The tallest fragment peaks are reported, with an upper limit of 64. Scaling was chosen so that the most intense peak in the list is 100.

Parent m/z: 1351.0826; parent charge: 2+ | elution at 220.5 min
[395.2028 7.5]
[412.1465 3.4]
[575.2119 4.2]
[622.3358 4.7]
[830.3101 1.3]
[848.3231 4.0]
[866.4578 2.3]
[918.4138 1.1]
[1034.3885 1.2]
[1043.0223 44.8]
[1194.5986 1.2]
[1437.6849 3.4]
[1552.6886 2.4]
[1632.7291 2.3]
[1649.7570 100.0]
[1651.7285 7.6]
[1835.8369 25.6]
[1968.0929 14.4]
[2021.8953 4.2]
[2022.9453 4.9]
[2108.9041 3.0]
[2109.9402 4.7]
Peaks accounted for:
395.20: y3 +GYR
622.34: y5 +NL
866.46: y7 +ML
1194.60: y10 +QAE
1437.68: y12 +NE
1552.69: y13 +D
1649.76: y14 +P
1835.84: y15 +W
918.41: y15++
2021.90: y16 +W
1632.73: y14-NH3
412.15: b4-H2O
575.21: b5-H2O
848.32: b7-H2O
1034.39: b8-H2O
Potential peptides:
1) EGDQYSWWPDNEQAEMLNLGYR | good
Modifications: none; Molecular formula: C119H165N31O40S; Calculated mass: 2700.1551 Da; Matched intensity: 67%; Cleavages seen: 9 of 21

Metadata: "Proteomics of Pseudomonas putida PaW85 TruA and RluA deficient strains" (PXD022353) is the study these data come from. The specimen is from Pseudomonas putida KT2440. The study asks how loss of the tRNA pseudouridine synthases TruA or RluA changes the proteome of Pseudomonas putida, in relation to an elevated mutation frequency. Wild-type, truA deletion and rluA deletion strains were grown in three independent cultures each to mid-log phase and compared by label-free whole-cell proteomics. Digested with trypsin. MS used: LTQ Orbitrap XL.